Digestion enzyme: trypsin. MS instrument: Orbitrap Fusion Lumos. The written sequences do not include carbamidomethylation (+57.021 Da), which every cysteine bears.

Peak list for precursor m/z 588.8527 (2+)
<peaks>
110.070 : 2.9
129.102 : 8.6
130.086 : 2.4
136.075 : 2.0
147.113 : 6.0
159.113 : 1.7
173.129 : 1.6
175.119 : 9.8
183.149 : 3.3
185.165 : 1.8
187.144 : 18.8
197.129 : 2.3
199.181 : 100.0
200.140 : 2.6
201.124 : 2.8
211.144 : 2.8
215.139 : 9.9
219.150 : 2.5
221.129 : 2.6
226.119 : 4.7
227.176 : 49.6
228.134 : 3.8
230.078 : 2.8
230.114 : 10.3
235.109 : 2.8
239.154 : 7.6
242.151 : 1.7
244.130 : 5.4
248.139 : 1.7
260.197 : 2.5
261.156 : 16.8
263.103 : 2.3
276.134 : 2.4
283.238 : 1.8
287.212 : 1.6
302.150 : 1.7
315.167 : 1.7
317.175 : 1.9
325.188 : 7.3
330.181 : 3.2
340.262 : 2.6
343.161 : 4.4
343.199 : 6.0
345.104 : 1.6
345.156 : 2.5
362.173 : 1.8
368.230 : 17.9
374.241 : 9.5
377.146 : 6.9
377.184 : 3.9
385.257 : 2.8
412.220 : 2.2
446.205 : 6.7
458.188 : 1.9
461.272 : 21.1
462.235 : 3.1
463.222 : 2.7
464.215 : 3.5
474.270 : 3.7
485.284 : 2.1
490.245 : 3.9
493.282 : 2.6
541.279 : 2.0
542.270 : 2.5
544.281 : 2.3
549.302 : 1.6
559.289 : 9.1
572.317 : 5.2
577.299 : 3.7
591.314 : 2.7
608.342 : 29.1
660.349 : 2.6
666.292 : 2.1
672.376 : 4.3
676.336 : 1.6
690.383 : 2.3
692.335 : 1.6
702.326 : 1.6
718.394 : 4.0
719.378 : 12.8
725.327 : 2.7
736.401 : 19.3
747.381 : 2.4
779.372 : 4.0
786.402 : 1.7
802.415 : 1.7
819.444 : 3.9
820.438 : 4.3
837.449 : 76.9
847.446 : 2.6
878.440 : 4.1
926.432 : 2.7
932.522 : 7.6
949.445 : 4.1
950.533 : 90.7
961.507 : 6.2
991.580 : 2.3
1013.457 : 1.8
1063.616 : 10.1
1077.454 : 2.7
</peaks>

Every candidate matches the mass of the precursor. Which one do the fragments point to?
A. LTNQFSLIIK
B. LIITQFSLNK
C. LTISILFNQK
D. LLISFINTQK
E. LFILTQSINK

B, that is, LIITQFSLNK. Number of matched b and y ions: 4 for A, 11 for B, 4 for C, 6 for D and 6 for E.

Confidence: confident
What each peak is: 147.113 [y(1)], 261.156 [y(2)], 374.241 [y(3)], 461.272 [y(4)], 608.342 [y(5)], 736.401 [y(6)], 837.449 [y(7)], 950.533 [y(8)], 1063.616 [y(9)], 227.176 [b(2)], 340.262 [b(3)], 129.102 [y(1)-H2O], 130.086 [y(1)-NH3], 244.130 [y(2)-NH3], 591.314 [y(5)-NH3], 718.394 [y(6)-H2O], 719.378 [y(6)-NH3], 819.444 [y(7)-H2O], 932.522 [y(8)-H2O], 199.181 [a(2)], 173.129 [internal SL-CO], 187.144 [internal IT-CO], 197.129 [internal IT-H2O], 200.140 [internal LN-CO], 201.124 [internal SL], 215.139 [internal IT], 228.134 [internal LN], 230.114 [internal TQ], 235.109 [internal FS], 248.139 [internal QF-CO], 276.134 [internal QF], 315.167 [internal SLN], 325.188 [internal ITQ-H2O], 343.199 [internal ITQ], 377.184 [internal TQF], 462.235 [internal FSLN], 464.215 [internal TQFS]